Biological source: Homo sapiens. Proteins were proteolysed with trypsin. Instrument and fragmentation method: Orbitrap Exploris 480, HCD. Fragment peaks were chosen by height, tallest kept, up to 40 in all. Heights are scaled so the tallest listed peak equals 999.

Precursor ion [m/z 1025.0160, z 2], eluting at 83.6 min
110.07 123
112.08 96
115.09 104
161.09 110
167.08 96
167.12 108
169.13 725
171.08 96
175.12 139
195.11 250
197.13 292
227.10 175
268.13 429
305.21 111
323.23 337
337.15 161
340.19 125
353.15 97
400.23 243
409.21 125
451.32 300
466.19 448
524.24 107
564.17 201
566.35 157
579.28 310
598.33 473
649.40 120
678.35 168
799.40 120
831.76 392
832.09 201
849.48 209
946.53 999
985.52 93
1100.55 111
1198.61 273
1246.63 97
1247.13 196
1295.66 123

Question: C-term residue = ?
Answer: The residue is lysine (K).

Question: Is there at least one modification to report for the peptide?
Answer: Yes, specifically acetylation on the N-terminus, phosphorylation on S3 and a TMTpro tag on K15.

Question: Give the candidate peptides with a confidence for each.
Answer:
1. (+42.01)-AGS(+79.97)PELVVLDPPWDK(+304.21), 0.98

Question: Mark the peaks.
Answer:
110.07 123 none
112.08 96 none
115.09 104 none
161.09 110 none
167.08 96 none
167.12 108 none
169.13 725 none
171.08 96 b2
175.12 139 none
195.11 250 none
197.13 292 none
227.10 175 none
268.13 429 none
305.21 111 intact tag
323.23 337 none
337.15 161 b4-H3PO4
340.19 125 int. PEL
353.15 97 none
400.23 243 none
409.21 125 none
451.32 300 y1
466.19 448 b5-H3PO4
524.24 107 none
564.17 201 b5
566.35 157 y2
579.28 310 b6-H3PO4
598.33 473 none
649.40 120 none
678.35 168 b7-H3PO4
799.40 120 none
831.76 392 none
832.09 201 none
849.48 209 y4
946.53 999 y5
985.52 93 none
1100.55 111 none
1198.61 273 none
1246.63 97 none
1247.13 196 none
1295.66 123 none

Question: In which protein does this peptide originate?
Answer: Kinetochore-associated protein NSL1 homolog (NSL1, Q96IY1), residues 2 to 16.